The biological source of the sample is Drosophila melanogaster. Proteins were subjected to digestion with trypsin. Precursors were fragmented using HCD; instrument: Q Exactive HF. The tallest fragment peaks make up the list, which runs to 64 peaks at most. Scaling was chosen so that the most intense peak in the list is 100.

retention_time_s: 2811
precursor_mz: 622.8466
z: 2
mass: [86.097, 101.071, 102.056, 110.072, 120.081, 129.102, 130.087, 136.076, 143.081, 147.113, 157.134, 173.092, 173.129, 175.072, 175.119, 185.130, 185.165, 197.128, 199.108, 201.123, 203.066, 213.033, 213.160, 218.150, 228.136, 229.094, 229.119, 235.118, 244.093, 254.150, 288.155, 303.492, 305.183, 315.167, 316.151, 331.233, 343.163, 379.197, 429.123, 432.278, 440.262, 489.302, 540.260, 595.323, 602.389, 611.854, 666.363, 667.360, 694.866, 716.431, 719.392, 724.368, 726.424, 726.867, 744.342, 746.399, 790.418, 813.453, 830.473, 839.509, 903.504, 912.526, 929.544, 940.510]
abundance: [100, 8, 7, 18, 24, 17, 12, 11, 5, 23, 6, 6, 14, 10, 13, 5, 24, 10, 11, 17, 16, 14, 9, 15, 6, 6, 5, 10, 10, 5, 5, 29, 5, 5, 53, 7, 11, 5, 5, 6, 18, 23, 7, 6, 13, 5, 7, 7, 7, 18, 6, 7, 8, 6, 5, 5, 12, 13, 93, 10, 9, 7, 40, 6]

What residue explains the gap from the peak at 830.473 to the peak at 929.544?
gap=99.071; residue=valine (V); residue mass=99.068

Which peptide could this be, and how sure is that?
SDLVNNLGTIAK
ID confidence: 99%

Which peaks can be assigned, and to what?
147.11 (y1); 218.15 (y2); 331.23 (y3); 432.28 (y4); 489.30 (y5); 602.39 (y6); 716.43 (y7); 830.47 (y8); 929.54 (y9); 203.07 (b2); 316.15 (b3); 129.10 (y1-H2O); 130.09 (y1-NH3); 201.12 (y2-NH3); 813.45 (y8-NH3); 175.07 (a2); 288.16 (a3); 157.13 (int(IA-CO)); 185.13 (int(IA)); 185.17 (int(LV-CO)); 213.16 (int(LV)); 228.14 (int(NL)); 229.09 (int(NN)); 229.12 (int(DL)); 86.10 (imm(L/I))
Probably co-isolated: DAGVIAGLQVM[Oxidation]R, charge 2, m/z 623.33; its peaks: 175.12 (y1); 244.09 (b3); 343.16 (b4); 719.39 (y6); 903.50 (y8)